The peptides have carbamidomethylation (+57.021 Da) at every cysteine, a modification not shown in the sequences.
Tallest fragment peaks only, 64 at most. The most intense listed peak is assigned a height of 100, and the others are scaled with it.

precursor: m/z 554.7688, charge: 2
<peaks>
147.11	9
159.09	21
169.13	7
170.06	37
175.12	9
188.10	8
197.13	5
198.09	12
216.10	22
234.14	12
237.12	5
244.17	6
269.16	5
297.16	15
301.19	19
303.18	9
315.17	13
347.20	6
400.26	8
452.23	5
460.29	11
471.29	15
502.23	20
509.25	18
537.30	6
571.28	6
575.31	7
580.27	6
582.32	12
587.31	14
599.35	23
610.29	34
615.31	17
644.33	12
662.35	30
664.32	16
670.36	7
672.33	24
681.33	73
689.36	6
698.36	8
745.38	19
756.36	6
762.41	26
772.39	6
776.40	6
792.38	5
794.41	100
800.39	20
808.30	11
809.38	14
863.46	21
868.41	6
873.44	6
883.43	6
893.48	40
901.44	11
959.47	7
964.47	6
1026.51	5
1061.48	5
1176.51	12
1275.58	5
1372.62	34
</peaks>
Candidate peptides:
- EGIM(ox)SDLATR (90%)
Mods: oxidation on M4; Precursor error: +0.0 ppm; Matched intensity: 11%; Bond coverage: 6 of 9; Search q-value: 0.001; Measured neutral mass: 1107.523 Da
Labelled peaks: y1 at 175.12, y3 at 347.20, y4 at 460.29, y5 at 575.31, y6-H2O at 644.33, y6 at 662.35, y7-CH4SO at 745.38, y7 at 809.38
Probably mixed in: NTVLATGGYGR (2+, m/z 554.79): b2 at 216.10, b3 at 315.17, y4 at 452.23, y5 at 509.25, y6 at 610.29, y7 at 681.33, y8 at 794.41, y9 at 893.48

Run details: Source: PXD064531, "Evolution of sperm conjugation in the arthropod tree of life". Experimental condition: organism: Cuerna striata; material: spermatostyles (pooled from several males); extract: SDS-PAGE gel slice, in-gel tryptic digest; fraction: gel slice 3. Proteins were cut into peptides with trypsin. Measured on Orbitrap Fusion Lumos.